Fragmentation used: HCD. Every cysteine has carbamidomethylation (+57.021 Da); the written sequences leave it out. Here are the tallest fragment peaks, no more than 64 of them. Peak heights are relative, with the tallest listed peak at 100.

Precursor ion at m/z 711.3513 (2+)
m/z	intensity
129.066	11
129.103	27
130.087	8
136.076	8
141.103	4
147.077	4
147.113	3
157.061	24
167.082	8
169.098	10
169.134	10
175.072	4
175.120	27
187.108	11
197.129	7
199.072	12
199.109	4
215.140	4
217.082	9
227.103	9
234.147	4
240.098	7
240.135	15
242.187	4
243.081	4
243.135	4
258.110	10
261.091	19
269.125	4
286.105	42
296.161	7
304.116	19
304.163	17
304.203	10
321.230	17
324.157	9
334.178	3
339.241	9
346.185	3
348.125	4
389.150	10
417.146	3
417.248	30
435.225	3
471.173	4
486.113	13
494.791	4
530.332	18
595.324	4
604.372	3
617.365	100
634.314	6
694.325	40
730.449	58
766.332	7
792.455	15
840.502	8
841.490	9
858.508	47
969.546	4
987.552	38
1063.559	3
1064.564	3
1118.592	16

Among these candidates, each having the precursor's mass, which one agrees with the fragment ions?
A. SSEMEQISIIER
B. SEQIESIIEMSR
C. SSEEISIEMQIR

Pick A, SSEMEQISIIER.

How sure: very strong
Assigned peaks: 617.37 (y5) | 730.45 (y6) | 858.51 (y7) | 286.11 (b3-H2O) | 987.55 (y8) | 417.25 (y3) | 175.12 (y1) | 157.06 (b2-H2O) | 304.12 (b3) | 261.09 (int EM) | 530.33 (y4) | 304.16 (y2) | 1118.59 (y9) | 199.07 (int SE-H2O) | 258.11 (int EQ) | 389.15 (int MEQ) | 217.08 (int SE) | 841.49 (y7-NH3) | 840.50 (y7-H2O) | 240.10 (int EQ-H2O) | 243.14 (int IE) | 969.55 (y8-H2O) | 175.07 (b2) | 147.08 (a2) | 348.13 (int SEM) | 215.14 (int IE-CO) | 243.08 (int EM-H2O) | 417.15 (b4-H2O)